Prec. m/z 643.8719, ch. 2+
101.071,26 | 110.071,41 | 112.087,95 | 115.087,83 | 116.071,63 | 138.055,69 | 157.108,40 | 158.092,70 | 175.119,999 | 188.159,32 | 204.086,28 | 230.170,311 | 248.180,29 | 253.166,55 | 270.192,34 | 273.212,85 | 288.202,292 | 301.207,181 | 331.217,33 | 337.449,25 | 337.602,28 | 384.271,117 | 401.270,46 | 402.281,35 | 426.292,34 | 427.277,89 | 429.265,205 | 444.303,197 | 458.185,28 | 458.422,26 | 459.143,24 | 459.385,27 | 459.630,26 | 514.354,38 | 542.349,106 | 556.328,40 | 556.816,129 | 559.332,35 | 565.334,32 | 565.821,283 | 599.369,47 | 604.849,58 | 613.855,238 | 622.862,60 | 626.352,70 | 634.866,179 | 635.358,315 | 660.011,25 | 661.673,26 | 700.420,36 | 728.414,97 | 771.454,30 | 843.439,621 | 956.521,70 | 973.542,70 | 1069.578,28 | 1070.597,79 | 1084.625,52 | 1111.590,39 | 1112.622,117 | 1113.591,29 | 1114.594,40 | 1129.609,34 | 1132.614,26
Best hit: [TMT6plex]-AQLGEDIRR [99%]
PTMs: a TMT 6/10/11-plex tag on the N-terminus
Elemental formula: C51[13C]4H96N17[15N]O17
Precursor error: -1.0 ppm
Share of listed intensity explained: 66%
Cleavages seen: 8 of 8
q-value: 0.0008
Protein: TFG protein (Tfg, Q9Z1A1)
Position in protein: 15-23
Order not fixed by the main ion series: none
What each peak is:
101.071,26 "imm(Q)" | 110.071,41 "?" | 112.087,95 "imm(R-NH3)" | 115.087,83 "?" | 116.071,63 "?" | 138.055,69 "?" | 157.108,40 "y1-H2O" | 158.092,70 "y1-NH3" | 175.119,999 "y1" | 188.159,32 "?" | 204.086,28 "?" | 230.170,311 "whole tag" | 248.180,29 "?" | 253.166,55 "?" | 270.192,34 "internal IR" | 273.212,85 "a1" | 288.202,292 "?" | 301.207,181 "b1" | 331.217,33 "y2" | 337.449,25 "?" | 337.602,28 "?" | 384.271,117 "?" | 401.270,46 "a2" | 402.281,35 "?" | 426.292,34 "y3-H2O" | 427.277,89 "y3-NH3" | 429.265,205 "b2" | 444.303,197 "y3" | 458.185,28 "?" | 458.422,26 "?" | 459.143,24 "?" | 459.385,27 "?" | 459.630,26 "?" | 514.354,38 "a3" | 542.349,106 "b3" | 556.328,40 "?" | 556.816,129 "b8 2+" | 559.332,35 "y4" | 565.334,32 "?" | 565.821,283 "?" | 599.369,47 "b4" | 604.849,58 "?" | 613.855,238 "?" | 622.862,60 "?" | 626.352,70 "?" | 634.866,179 "precursor-H2O 2+" | 635.358,315 "precursor-NH3 2+" | 660.011,25 "?" | 661.673,26 "?" | 700.420,36 "a5" | 728.414,97 "b5" | 771.454,30 "?" | 843.439,621 "b6" | 956.521,70 "b7" | 973.542,70 "?" | 1069.578,28 "?" | 1070.597,79 "?" | 1084.625,52 "a8" | 1111.590,39 "?" | 1112.622,117 "b8" | 1113.591,29 "?" | 1114.594,40 "?" | 1129.609,34 "?" | 1132.614,26 "?"

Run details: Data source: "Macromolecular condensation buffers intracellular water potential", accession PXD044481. Sample from Mus musculus. The sample: material: primary lung fibroblasts; tmt channels: control, hypoosmotic, hyperosmotic, low temperature, high temperature (duplicates) mixed in one run. Protease used: trypsin. Run on Q Exactive, fragmented with HCD.